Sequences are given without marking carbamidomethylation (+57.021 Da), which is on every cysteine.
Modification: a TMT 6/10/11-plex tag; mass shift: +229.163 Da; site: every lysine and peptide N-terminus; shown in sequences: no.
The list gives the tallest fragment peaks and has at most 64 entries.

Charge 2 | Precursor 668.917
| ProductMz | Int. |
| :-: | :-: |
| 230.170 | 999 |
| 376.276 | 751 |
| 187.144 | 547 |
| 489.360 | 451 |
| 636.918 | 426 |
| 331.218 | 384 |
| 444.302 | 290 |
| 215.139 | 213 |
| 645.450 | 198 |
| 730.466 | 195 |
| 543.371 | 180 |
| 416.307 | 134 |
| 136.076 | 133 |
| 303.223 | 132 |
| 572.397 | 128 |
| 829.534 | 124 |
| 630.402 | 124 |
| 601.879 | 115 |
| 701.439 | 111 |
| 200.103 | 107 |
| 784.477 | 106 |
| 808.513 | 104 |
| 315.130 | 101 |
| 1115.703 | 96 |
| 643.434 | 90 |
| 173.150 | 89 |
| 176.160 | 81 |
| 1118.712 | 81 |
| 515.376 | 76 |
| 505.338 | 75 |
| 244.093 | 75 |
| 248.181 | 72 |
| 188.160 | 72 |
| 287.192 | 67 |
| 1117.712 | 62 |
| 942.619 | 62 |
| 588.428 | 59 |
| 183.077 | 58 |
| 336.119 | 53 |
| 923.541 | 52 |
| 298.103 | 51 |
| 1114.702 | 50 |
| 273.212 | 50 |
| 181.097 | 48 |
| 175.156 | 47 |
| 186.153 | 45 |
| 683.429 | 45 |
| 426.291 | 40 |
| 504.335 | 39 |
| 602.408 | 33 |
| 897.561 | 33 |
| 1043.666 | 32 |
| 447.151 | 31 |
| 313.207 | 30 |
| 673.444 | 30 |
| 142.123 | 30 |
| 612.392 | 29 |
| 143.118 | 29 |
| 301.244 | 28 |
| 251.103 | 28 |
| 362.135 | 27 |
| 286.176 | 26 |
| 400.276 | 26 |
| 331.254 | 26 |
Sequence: TIVSAM[Oxidation]LK, probability 0.99
Molecular formula: C54[13C]8H111N11[15N]2O16S
Calculated monoisotopic mass: 1335.8202 Da
Species: Plasmodium falciparum
Assigned peaks:
cleaved tag	230.170
a1+	303.223
b1+	331.218
y1+	376.276
a2+	416.307
b2-H2O+	426.291
b2+	444.302
y2+	489.360
a3+	515.376
b3+	543.371
y3-CH4SO+	572.397
a4+	602.408
b4-H2O+	612.392
b4+	630.402
precursor-CH4SO++	636.918
y4-CH4SO+	643.434
a5+	673.444
b5-H2O+	683.429
b5+	701.439
y5-CH4SO+	730.466
b6-CH4SO+	784.477
y6-CH4SO+	829.534
b7-CH4SO+	897.561
y7-CH4SO+	942.619

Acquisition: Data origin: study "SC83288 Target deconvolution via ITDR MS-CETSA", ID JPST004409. The biological source of the sample is Plasmodium falciparum. Live parasite cells treated with SC83288 dose series or DMSO, heat challenged, soluble proteins digested, TMT labelled (DMSO TMT131, highest dose TMT126), pooled, high-pH reversed-phase fractionated into 20 fractions, analysed on Q Exactive. Conditions of this sample: run type: fraction series; material: live cells; treatment: SC83288 dose series and vehicle (DMSO); thermal challenge temperature: 37 °C; TMT channels: 10-point SC83288 concentration range and DMSO; fraction: 8. Proteolytic enzyme: trypsin. Note that the data were acquired on Q Exactive with HCD fragmentation.